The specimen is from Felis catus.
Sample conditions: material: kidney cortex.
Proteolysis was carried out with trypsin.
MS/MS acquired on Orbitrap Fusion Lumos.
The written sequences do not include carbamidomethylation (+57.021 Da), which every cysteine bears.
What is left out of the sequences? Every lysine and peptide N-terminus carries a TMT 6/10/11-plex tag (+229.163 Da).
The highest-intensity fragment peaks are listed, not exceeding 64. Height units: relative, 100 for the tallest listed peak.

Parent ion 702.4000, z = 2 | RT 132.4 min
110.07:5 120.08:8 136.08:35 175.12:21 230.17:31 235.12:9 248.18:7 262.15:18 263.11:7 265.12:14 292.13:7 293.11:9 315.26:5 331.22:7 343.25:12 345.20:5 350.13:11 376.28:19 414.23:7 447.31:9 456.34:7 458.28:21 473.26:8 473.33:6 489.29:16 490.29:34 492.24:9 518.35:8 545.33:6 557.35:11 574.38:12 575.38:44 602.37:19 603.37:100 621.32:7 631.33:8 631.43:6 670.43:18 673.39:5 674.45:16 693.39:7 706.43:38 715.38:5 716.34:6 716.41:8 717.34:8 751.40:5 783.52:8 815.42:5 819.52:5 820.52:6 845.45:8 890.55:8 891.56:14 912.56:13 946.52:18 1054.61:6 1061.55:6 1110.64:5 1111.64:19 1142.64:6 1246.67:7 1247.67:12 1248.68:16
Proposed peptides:
  LDVLLETESR (very high)
Molecular formula: C58[13C]4H107N14[15N]O21
Calculated monoisotopic mass: 1402.7870 Da
Intensity explained: 25%
Cleavages seen: 8 of 9
Protein: Lysosomal alpha-glucosidase (GAA, A0ABI7Z3L8)
Location: 169-178
Organism: Felis catus
Residues the ladder does not order: T7-E8
Peak assignments:
ion	m/z
y1	175.12
whole tag	230.17
y2	262.15
a1	315.26
b1	343.25
b2	458.28
y4	492.24
b3	557.35
b4	670.43
parent-H2O++	693.39
y6-NH3	717.34
b5	783.52
b6	912.56
y8	946.52
y9	1061.55
b8	1142.64